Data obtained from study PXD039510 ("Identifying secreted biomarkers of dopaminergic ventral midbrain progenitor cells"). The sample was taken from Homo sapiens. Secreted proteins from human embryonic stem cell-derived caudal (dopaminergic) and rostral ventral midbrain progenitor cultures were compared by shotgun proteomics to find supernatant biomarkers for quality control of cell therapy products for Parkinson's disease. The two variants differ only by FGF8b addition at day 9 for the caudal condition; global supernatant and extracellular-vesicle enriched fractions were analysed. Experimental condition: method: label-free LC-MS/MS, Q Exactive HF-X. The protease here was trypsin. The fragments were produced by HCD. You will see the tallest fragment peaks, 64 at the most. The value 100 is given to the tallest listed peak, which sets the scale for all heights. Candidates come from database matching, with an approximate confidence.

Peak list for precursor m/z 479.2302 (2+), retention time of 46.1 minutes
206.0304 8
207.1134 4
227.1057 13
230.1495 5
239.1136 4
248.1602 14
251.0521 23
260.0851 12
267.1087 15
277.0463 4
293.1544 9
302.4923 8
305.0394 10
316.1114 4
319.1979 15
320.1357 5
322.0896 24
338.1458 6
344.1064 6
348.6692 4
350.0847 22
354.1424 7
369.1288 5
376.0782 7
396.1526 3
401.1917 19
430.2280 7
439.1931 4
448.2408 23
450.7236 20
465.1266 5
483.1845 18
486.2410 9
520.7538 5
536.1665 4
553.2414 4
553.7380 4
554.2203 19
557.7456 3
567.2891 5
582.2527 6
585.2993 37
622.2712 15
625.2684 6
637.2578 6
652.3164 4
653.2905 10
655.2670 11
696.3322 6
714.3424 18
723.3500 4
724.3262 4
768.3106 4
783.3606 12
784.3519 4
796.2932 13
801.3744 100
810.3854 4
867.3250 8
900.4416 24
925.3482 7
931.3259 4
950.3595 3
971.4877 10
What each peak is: [(207.1134, "a2"), (369.1288, "y2"), (553.2414, "y4"), (652.3164, "y5"), (723.3500, "y6"), (810.3854, "y7")]
Top candidate: FSAVALC(+119.00)K
How sure: 40%
Neutral mass: 956.446 Da